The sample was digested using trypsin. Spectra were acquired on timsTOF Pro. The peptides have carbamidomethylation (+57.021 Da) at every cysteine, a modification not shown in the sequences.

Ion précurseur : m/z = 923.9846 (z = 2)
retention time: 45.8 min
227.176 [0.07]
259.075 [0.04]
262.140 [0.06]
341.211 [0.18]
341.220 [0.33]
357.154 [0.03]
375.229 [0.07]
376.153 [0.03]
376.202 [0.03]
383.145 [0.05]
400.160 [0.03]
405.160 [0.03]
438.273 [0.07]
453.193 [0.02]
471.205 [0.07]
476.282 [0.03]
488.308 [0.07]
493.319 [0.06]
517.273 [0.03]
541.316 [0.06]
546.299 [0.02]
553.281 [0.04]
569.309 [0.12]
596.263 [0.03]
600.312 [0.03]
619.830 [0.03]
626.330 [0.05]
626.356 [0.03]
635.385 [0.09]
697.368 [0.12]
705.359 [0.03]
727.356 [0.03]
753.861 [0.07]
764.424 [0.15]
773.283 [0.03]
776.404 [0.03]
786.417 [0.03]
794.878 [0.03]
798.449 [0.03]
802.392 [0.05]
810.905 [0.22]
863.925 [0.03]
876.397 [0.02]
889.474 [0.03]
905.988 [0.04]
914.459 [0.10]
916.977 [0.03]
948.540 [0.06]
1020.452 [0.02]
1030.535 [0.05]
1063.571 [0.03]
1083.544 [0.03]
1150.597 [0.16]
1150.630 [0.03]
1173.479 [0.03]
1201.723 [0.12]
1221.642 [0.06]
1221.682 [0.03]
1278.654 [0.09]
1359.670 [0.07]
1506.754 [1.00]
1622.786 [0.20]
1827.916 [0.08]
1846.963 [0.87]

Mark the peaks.
262.140 y2 +DK; 375.229 y3 +L; 488.308 y4 +L; 635.385 y5 +F; 764.424 y6 +E; 948.540 y8 +AI; 1063.571 y9 +D; 1150.597 y10 +S; 1221.642 y11 +A; 1278.654 y12 +G; 705.359 y13^2 +M; 1506.754 y14 +P; 810.905 y15^2 +N; 227.176 b2 +IL; 341.220 b3 +N; 438.273 b4 +P; 569.309 b5 +M; 626.330 b6 +G; 697.368 b7 +A; 1083.544 b11; 1359.670 b13 +EF; 802.392 y15-NH3^2; 541.316 a5; 1846.963 parent

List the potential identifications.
{"ILNPMGASDAIEFLLDK": "99%"}